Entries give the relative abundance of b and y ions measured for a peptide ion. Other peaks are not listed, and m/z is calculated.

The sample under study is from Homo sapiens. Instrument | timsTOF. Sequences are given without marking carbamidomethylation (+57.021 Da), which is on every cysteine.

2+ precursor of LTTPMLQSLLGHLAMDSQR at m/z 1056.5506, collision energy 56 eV
390.210 66 y3+
707.314 6 y6+
957.457 45 y8+
1014.479 100 y9+
1127.563 6 y10+
1240.647 31 y11+
1327.679 35 y12+
1455.737 31 y13+

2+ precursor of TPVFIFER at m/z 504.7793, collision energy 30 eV
298.176 54 b3+
445.245 46 b4+
451.230 80 y3+
564.314 52 y4+
711.382 100 y5+
810.451 72 y6+
907.504 6 y7+

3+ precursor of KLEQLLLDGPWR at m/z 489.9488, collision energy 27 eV
361.198 60 y2+
371.229 50 b3+
458.251 29 y3+
485.279 24 y8++
499.287 37 b4+
515.273 100 y4+
612.372 61 b5+
630.299 64 y5+
725.456 54 b6+
743.383 43 y6+
838.540 77 b7+
856.468 25 y7+
953.567 8 b8+

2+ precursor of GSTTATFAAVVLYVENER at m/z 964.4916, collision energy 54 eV
418.193 5 b5+
418.204 33 y3+
519.241 44 b6+
547.247 47 y4+
646.315 33 y5+
737.346 30 b8+
808.384 28 b9+
809.379 100 y6+
907.452 38 b10+
922.463 87 y7+
1006.520 52 b11+
1021.531 26 y8+
1119.604 47 b12+
1120.600 63 y9+
1191.637 40 y10+
1262.674 23 y11+
1409.742 5 y12+
1510.779 27 b15+
1510.790 30 y13+

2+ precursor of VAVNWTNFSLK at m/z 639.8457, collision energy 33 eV
494.297 79 y4+
671.351 84 b6+
709.388 77 y6+
895.467 49 y7+
1009.510 100 y8+
1108.579 51 y9+

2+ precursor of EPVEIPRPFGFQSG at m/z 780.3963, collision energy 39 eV
326.171 36 b3+
438.198 64 y4+
455.214 51 b4+
568.298 78 b5+
642.288 24 y6+
665.350 100 b6+
739.341 58 y7+
821.452 51 b7+
895.442 41 y8+
992.495 84 y9+
1105.579 67 y10+
1234.621 45 y11+
1269.663 22 b11+
1333.690 39 y12+

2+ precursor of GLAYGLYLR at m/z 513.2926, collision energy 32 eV
451.266 34 y3+
564.350 43 y4+
621.372 48 y5+
784.435 100 y6+
855.472 65 y7+

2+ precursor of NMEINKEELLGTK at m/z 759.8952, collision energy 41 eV
246.091 100 b2+
305.182 72 y3+
375.133 50 b3+
418.266 46 y4+
488.217 23 b4+
531.350 57 y5+
660.393 39 y6+
789.435 34 y7+
859.398 31 b7+
917.530 37 y8+
988.440 40 b8+
1031.573 49 y9+
1101.525 46 b9+
1144.657 72 y10+
1271.630 7 b11+
1273.700 26 y11+
1372.678 43 b12+

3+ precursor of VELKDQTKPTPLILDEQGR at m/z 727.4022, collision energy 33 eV
229.118 38 b2+
360.199 52 y3+
489.242 34 y4+
520.790 41 y9++
570.817 17 b10++
571.314 38 y10++
585.324 19 b5+
604.269 25 y5+
619.841 24 y11++
675.885 100 b12++
713.383 22 b6+
717.353 37 y6+
732.427 53 b13++
788.969 17 b14++
798.441 27 y14++
814.430 28 b7+
830.437 16 y7+
855.955 22 y15++
920.002 26 y16++
942.525 22 b8+
943.521 20 y8+
976.544 31 y17++
1040.573 17 y9+
1041.066 44 y18++
1140.626 10 b10+
1141.621 22 y10+
1238.674 25 y11+
1350.763 19 b12+

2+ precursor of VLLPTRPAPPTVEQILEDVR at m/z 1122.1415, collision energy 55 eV
274.187 100 y2+
518.257 95 y4+
631.341 42 y5+
1100.595 52 y9+
1143.688 24 b11+
1201.642 46 y10+
1395.748 28 y12+